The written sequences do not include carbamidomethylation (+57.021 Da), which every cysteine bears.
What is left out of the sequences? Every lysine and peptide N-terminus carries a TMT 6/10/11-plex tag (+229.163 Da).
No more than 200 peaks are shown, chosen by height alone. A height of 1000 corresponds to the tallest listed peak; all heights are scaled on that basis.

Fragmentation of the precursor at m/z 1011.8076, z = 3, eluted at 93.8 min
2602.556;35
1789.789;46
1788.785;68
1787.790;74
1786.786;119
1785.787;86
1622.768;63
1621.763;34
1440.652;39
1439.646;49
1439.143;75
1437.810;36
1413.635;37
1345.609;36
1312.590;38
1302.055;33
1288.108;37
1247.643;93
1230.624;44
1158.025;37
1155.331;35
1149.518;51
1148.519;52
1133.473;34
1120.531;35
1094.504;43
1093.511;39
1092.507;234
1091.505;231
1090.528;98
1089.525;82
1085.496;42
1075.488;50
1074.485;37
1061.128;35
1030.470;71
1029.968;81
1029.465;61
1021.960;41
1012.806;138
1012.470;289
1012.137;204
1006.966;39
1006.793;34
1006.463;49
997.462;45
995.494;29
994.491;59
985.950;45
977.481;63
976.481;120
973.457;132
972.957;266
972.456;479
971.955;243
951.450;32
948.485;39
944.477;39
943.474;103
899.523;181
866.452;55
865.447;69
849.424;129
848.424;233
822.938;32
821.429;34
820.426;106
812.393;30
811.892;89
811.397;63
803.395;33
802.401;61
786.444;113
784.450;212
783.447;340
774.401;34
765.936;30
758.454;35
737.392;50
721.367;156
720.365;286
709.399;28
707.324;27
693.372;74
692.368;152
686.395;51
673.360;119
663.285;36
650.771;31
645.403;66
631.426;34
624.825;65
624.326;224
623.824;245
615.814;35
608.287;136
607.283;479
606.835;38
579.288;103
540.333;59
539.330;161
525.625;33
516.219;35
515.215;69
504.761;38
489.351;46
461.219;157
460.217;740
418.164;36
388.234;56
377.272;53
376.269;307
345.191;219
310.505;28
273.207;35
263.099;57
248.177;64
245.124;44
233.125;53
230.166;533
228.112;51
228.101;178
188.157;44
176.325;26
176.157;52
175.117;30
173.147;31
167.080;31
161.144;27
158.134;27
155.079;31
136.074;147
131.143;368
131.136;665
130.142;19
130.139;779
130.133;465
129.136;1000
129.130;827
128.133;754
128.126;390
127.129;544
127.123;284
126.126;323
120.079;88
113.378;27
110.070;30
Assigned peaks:
376.27: y1
539.33: y2
686.40: y3
783.45: y4
943.47: y5
623.82: y7 2+
1621.76: y10
811.40: y10 2+
971.96: y13 2+
1029.47: y14 2+
345.19: b1
460.22: b2
607.28: b3
720.37: b4
848.42: b5
976.48: b6
1091.51: b7
1148.52: b8
1074.49: b7-NH3
579.29: a3
692.37: a4
820.43: a5
948.49: a6
1120.53: a8
245.12: internal-PF
263.10: internal-DF
120.08: imm. F
136.07: imm. Y
230.17: intact tag
126.13: reporter
127.12: reporter
127.13: reporter
128.13: reporter
128.13: reporter
129.13: reporter
129.14: reporter
130.13: reporter
130.14: reporter
130.14: reporter
131.14: reporter
131.14: reporter
377.27: y1 isotope
461.22: b2 isotope
540.33: y2 isotope
608.29: b3 isotope
624.33: y7 2+ isotope
624.83: y7 2+ 2nd isotope
693.37: a4 isotope
721.37: b4 isotope
784.45: y4 isotope
811.89: y10 2+ isotope
812.39: y10 2+ 2nd isotope
821.43: a5 isotope
849.42: b5 isotope
944.48: y5 isotope
972.46: y13 2+ isotope
972.96: y13 2+ 2nd isotope
973.46: y13 2+ 3rd isotope
977.48: b6 isotope
1029.97: y14 2+ isotope
1030.47: y14 2+ 2nd isotope
1075.49: b7-NH3 isotope
1092.51: b7 isotope
1093.51: b7 2nd isotope
1149.52: b8 isotope
1622.77: y10 isotope
Peptide candidates:
1. DDFLQQN[Deamidated]GYTPYDRFCPFYK - 99%
Modifications: deamidation on N7
Theoretical neutral mass: 3032.4420 Da
Error: -13.5 ppm
Intensity explained: 76%
Backbone bonds with an ion: 15 of 19
Protein match: V-type proton ATPase catalytic subunit A (Atp6v1a, P50516)
Residues whose order the peaks leave open: Y9-T10, P11-D13, R14-F15

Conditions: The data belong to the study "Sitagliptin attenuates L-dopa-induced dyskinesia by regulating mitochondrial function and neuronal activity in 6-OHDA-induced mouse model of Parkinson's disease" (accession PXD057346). The sample was obtained from Mus musculus. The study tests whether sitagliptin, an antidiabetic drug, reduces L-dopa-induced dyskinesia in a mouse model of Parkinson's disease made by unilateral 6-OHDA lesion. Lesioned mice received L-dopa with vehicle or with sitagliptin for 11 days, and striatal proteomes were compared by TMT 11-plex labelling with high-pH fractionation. Protease used: trypsin. These are HCD spectra acquired on Orbitrap Exploris 240.